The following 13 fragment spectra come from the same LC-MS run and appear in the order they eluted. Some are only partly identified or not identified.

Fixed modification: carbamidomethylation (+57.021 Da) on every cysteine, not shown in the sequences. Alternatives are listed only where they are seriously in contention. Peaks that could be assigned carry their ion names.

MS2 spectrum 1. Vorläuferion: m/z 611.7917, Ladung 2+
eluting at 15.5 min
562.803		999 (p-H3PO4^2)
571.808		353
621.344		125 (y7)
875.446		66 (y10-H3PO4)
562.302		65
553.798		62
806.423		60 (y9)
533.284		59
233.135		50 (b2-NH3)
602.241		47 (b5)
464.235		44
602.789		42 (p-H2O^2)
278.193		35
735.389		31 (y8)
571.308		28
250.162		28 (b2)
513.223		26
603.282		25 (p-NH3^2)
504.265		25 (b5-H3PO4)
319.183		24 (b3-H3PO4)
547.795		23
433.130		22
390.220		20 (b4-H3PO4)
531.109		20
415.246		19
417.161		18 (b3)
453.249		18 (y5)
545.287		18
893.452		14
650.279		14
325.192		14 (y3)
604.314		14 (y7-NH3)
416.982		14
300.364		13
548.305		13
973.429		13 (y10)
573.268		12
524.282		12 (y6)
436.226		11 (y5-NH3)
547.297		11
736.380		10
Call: SR(+6)S(ph)ANPAGAGSR(+6)
Probability correct: 98%

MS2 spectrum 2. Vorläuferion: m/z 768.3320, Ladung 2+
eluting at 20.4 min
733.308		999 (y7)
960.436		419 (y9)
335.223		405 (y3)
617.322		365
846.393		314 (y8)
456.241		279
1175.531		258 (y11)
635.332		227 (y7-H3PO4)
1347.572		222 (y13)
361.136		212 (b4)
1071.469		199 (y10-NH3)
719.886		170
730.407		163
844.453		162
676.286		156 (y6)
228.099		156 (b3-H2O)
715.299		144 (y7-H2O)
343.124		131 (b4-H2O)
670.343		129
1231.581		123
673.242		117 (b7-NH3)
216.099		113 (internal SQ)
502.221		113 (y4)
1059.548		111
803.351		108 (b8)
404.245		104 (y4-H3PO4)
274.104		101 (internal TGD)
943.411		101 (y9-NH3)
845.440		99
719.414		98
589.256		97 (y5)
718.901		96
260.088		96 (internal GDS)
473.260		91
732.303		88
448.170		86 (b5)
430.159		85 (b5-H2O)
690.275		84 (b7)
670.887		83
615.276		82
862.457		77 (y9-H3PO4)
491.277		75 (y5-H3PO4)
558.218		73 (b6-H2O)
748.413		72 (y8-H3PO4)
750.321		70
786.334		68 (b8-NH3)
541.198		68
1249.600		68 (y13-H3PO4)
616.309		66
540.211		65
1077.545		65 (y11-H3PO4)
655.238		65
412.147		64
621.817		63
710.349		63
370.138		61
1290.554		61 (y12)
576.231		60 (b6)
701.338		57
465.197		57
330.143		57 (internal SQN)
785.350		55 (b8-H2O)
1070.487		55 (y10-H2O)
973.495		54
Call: STGDSQNLGSSS(ph)PSK(+4)
Probability correct: 95%

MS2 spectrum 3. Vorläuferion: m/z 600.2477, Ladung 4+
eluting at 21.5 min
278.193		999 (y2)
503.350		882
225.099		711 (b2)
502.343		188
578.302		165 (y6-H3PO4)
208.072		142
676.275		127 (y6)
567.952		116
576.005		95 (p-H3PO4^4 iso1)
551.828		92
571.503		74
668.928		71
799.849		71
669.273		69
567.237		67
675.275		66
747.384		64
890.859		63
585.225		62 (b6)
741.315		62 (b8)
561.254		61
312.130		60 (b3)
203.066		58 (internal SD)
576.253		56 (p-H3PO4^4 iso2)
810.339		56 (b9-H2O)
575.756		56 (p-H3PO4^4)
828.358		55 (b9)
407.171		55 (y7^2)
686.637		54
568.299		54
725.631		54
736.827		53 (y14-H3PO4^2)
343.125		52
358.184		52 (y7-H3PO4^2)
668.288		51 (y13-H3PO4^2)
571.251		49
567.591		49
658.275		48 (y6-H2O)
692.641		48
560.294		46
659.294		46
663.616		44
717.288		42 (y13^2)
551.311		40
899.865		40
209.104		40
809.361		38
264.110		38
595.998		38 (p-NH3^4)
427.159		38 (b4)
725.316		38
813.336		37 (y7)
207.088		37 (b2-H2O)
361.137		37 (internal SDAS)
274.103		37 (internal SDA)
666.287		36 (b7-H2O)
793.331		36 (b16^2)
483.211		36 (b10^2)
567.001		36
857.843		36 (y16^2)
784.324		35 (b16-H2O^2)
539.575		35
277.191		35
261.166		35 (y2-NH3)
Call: SHSDASVGSHSSTESEHGSSS(ph)PR(+6)
Probability correct: 90%
Close rivals: SHSDASVGSHSSTESEHGSS(ph)SPR(+6) (prob. 5%)
Same sequence; the site is what is uncertain.

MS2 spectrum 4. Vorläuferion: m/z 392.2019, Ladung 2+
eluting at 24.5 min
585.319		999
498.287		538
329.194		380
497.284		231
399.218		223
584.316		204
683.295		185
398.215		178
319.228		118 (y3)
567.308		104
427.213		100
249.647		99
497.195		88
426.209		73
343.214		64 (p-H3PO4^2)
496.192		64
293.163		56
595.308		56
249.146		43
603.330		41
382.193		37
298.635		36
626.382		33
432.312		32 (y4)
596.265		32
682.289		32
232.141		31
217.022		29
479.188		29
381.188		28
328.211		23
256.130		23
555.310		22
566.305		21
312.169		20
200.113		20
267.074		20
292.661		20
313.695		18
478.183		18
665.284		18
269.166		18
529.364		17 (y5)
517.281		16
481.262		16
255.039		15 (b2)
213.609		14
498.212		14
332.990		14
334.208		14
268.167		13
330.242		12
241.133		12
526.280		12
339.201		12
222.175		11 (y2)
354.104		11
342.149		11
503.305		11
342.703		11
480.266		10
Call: SS(ph)PLPAK(+4)
Probability correct: 25%
Close rivals: S(ph)SPLPAK(+4) (prob. 20%); none of these (prob. 55%)
Same sequence; the site is what is uncertain.

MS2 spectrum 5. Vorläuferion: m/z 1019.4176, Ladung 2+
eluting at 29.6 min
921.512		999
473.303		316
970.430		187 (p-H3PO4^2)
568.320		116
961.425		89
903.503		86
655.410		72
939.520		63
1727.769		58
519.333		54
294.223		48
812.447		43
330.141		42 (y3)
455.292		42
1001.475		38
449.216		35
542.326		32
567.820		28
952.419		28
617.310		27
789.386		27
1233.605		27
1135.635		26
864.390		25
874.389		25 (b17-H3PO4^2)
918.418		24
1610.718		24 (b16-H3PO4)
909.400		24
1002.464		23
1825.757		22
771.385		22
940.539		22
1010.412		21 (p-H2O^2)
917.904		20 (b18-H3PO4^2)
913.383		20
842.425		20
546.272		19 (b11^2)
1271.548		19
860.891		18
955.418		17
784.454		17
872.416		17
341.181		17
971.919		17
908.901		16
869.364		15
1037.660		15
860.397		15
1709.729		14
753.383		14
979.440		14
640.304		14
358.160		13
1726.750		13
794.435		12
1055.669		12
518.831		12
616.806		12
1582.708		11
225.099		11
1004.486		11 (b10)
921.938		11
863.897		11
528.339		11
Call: R(+6)GGHSSVSTESES(ph)SSFHSS
Probability correct: 25%
Close rivals: R(+6)GGHSSVSTESESS(ph)SFHSS (prob. 20%); R(+6)GGHSSVSTESESSS(ph)FHSS (prob. 20%); R(+6)GGHSSVSTES(ph)ESSSFHSS (prob. 15%); none of these (prob. 20%)
Same sequence; the site is what is uncertain.

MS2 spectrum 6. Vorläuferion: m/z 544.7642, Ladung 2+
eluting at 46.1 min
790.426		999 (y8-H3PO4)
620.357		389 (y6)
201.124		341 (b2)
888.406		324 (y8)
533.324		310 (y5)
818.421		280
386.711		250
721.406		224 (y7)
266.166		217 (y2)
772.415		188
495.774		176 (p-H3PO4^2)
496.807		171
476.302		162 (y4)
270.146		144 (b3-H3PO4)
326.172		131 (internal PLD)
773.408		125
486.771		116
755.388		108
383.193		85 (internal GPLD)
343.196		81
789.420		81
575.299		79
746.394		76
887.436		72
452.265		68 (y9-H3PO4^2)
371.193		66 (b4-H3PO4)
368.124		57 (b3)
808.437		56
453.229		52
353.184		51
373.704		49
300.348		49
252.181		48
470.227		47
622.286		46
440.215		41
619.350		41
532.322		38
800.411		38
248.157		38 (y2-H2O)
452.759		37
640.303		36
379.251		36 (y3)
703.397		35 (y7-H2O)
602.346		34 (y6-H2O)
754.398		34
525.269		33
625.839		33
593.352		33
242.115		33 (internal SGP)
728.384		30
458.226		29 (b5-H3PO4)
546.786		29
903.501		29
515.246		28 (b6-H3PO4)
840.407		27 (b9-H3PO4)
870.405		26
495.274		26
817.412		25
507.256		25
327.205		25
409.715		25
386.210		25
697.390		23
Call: SIS(ph)TSGPLDK(+4)
Probability correct: 99%

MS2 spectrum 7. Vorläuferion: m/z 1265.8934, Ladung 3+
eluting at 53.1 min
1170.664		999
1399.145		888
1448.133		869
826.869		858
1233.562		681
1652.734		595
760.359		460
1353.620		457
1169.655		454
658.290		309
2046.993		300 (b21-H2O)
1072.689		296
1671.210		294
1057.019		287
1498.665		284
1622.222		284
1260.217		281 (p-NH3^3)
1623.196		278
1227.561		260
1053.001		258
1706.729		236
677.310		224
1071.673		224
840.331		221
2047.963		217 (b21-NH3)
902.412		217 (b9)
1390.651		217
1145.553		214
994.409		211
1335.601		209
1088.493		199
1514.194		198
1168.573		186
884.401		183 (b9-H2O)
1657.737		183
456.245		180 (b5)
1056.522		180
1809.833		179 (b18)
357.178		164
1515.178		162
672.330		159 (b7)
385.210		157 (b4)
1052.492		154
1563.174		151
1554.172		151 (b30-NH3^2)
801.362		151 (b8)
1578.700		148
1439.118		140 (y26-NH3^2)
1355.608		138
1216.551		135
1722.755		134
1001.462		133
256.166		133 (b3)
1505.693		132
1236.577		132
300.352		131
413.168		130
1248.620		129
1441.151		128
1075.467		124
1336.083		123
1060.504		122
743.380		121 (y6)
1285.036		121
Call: VGVEASEETPQTSSSSAR(+6)PGTPSDHQS(ph)QEASQFER(+6)
Probability correct: 25%
Close rivals: VGVEASEETPQTSSSSAR(+6)PGT(ph)PSDHQSQEASQFER(+6) (prob. 5%); VGVEASEETPQTSSSSAR(+6)PGTPS(ph)DHQSQEASQFER(+6) (prob. 5%); VGVEASEETPQTS(ph)SSSAR(+6)PGTPSDHQSQEASQFER(+6) (prob. 5%); none of these (prob. 60%)
Same sequence; the site is what is uncertain.

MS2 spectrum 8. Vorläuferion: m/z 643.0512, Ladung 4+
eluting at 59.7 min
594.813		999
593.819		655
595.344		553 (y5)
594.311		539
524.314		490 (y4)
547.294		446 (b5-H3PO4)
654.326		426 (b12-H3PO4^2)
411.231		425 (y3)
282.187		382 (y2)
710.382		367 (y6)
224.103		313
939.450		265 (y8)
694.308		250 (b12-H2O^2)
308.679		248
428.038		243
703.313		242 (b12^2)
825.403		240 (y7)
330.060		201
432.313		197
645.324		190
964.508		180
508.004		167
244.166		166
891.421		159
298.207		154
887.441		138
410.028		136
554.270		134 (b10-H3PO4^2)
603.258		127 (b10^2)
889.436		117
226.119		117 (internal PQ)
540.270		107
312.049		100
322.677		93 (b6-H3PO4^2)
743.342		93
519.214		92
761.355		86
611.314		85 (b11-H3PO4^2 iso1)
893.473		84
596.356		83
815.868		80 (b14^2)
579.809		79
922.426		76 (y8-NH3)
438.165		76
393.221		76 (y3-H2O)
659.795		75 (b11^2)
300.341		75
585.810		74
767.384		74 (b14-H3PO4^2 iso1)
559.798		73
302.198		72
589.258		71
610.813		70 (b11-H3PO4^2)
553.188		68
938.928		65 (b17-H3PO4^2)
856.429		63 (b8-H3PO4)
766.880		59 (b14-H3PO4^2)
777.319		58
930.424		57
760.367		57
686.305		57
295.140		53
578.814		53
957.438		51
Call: SR(+6)DLS(ph)PPDNHLSPQNDDALETR(+6)
Probability correct: 80%
Close rivals: S(ph)R(+6)DLSPPDNHLSPQNDDALETR(+6) (prob. 15%)
Same sequence; the site is what is uncertain.

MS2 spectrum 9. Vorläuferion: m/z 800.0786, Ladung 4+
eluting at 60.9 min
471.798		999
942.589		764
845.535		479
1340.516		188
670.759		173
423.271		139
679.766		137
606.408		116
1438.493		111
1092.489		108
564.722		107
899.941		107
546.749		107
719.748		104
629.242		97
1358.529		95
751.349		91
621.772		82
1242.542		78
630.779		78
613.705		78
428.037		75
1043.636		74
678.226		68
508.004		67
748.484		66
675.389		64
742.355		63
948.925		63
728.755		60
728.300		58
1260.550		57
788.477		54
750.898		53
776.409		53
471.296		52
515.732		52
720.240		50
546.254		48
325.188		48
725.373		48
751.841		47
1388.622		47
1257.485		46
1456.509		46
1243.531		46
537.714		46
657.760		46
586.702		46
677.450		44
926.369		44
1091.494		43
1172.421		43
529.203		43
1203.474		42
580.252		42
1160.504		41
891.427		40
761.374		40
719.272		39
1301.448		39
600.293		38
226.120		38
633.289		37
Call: no confident match

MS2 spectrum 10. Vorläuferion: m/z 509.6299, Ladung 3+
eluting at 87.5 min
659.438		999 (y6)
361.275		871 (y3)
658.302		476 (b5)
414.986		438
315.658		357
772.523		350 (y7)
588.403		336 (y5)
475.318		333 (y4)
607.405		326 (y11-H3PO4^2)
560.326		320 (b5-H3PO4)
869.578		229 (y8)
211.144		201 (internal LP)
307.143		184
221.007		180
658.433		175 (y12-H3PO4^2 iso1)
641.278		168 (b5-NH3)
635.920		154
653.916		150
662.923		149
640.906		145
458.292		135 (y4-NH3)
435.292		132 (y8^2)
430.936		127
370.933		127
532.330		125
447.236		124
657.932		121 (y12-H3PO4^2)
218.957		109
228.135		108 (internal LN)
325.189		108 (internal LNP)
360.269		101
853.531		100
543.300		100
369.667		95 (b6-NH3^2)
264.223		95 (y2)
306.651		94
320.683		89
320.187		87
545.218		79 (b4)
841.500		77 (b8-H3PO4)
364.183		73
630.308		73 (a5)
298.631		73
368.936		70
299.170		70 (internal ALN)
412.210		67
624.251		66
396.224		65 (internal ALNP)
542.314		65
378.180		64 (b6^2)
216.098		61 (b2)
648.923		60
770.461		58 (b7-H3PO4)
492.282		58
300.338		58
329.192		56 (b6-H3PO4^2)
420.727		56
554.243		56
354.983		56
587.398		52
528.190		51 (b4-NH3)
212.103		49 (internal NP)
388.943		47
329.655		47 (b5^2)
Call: NTS(ph)R(+6)LPLALNPLK(+4)
Probability correct: 98%

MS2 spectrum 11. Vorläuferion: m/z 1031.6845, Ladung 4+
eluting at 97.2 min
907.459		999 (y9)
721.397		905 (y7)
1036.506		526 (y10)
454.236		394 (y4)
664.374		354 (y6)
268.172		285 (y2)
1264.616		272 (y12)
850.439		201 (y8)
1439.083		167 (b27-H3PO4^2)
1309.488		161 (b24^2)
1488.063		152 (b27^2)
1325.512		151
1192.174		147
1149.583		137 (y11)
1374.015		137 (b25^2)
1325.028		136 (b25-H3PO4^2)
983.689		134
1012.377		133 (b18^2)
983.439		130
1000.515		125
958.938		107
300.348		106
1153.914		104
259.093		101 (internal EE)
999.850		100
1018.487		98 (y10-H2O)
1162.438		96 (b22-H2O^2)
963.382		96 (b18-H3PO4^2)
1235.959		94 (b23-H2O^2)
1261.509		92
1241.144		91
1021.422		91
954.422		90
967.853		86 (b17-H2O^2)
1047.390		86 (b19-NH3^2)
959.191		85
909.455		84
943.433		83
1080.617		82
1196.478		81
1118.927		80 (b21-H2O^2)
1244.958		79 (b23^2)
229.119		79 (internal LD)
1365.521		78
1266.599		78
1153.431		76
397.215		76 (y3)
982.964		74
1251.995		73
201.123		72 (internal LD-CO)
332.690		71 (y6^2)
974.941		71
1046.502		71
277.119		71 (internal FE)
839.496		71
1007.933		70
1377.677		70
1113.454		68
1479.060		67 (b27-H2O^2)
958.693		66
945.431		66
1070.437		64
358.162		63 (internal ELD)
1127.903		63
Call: GWDDGDTR(+6)SEHS(ph)YSESGASGSSFEELDLEGEGPLGESR(+6)
Probability correct: 25%
Close rivals: GWDDGDTR(+6)SEHSYS(ph)ESGASGSSFEELDLEGEGPLGESR(+6) (prob. 25%); GWDDGDTR(+6)SEHSYSES(ph)GASGSSFEELDLEGEGPLGESR(+6) (prob. 15%); GWDDGDTR(+6)S(ph)EHSYSESGASGSSFEELDLEGEGPLGESR(+6) (prob. 15%); none of these (prob. 20%)
Same sequence; the site is what is uncertain.

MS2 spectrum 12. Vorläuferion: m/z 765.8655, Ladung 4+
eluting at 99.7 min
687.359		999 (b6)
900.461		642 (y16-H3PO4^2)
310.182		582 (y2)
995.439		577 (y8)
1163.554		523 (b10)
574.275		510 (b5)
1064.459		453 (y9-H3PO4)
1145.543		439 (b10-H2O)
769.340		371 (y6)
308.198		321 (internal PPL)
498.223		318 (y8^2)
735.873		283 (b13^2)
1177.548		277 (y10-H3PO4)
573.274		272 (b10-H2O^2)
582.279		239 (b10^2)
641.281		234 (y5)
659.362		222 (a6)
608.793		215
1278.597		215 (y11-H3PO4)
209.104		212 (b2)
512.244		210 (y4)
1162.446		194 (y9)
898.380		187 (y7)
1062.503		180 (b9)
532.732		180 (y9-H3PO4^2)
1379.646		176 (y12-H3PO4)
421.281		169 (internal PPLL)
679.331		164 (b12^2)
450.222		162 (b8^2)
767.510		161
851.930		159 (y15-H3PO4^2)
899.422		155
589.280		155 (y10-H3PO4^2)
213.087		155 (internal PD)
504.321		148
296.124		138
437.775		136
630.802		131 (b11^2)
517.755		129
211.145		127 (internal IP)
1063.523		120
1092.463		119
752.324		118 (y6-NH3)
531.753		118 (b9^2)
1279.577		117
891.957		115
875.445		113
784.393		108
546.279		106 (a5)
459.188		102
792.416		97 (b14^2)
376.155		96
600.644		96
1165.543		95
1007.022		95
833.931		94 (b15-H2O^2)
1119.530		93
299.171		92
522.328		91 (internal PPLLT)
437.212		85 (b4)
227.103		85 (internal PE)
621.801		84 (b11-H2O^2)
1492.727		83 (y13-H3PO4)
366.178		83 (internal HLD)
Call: AHLDHIPDYTPPLLTTIS(ph)PEQESDER(+6)
Probability correct: 99%

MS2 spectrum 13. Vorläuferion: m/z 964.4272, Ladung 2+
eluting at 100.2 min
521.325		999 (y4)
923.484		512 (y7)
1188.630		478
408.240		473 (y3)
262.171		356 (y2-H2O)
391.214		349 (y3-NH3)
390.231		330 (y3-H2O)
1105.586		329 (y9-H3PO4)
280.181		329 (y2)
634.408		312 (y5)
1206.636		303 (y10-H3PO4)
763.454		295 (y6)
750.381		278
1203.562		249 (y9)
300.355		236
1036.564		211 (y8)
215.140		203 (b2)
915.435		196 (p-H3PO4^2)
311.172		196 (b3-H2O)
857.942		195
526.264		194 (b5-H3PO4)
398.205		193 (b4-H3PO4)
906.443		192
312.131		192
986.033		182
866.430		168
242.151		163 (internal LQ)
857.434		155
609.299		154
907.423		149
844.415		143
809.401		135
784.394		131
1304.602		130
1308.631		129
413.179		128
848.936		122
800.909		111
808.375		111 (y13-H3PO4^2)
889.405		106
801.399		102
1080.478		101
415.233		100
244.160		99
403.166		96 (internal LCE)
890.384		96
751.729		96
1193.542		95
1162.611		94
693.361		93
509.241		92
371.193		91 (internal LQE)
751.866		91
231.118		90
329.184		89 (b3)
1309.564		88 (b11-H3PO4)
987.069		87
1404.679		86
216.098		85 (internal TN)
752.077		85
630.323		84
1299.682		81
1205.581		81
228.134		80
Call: LTNS(ph)QTS(ph)LCEILQEK(+4)
Probability correct: 98%

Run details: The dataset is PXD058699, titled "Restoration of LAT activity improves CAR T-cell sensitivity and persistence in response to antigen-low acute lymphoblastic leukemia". Sample source (organism): Homo sapiens. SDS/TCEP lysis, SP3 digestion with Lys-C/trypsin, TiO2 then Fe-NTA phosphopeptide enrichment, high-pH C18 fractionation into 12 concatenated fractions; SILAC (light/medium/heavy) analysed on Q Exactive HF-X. Conditions of this sample: strain: Jurkat (CD22BBz CAR clone) co-incubated with NALM6; material: cells; time: 15 min co-incubation; extract: phosphopeptides (TiO2 and Fe-NTA enrichment); fraction: high pH fraction 11. Proteolysis: trypsin. How were the spectra acquired? On Q Exactive HF-X, using HCD.